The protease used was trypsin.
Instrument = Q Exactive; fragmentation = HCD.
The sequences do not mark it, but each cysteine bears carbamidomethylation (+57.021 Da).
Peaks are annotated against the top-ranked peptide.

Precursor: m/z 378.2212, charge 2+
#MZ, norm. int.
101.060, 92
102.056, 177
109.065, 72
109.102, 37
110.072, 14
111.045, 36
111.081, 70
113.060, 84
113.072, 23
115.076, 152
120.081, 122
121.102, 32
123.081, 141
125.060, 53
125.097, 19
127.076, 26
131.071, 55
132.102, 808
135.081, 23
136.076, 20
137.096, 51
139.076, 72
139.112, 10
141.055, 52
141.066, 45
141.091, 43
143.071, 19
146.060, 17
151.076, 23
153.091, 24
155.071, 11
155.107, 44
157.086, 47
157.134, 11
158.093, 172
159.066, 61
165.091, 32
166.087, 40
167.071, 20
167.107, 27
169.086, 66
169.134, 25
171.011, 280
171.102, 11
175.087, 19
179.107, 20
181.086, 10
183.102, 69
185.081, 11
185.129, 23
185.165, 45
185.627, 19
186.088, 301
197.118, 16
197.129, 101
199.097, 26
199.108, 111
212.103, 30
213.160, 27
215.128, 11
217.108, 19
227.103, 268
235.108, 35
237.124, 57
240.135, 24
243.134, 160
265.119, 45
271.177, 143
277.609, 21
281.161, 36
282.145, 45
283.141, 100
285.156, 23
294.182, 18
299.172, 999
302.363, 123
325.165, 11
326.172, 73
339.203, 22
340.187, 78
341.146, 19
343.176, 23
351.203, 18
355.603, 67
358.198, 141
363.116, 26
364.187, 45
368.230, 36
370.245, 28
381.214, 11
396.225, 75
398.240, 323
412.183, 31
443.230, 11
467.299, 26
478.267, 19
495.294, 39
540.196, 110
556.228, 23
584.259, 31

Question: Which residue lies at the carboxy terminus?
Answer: Leucine or isoleucine, written L/I.

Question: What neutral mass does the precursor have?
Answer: Using (m/z − 1.00728) × 2, the mass is 754.428 Da.

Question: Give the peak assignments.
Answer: E immonium at 102.056; y1 at 132.102; int(AI-CO) at 157.134; a2 at 158.093; int(VP-CO) at 169.134; int(AI) at 185.129; int(IV-CO) at 185.165; b2 at 186.088; int(VP) at 197.129; int(PE-CO) at 199.108; int(IV) at 213.160; int(PE) at 227.103; y2-H2O at 243.134; a3 at 271.177; b3-H2O at 281.161; b3-NH3 at 282.145; b3 at 299.172; int(VPE) at 326.172; y3-H2O at 340.187; y3 at 358.198; a4 at 370.245; b4-NH3 at 381.214; b4 at 398.240; a5 at 467.299; b5-NH3 at 478.267; b5 at 495.294

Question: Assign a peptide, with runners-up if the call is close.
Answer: NAIVPEL
How sure: probable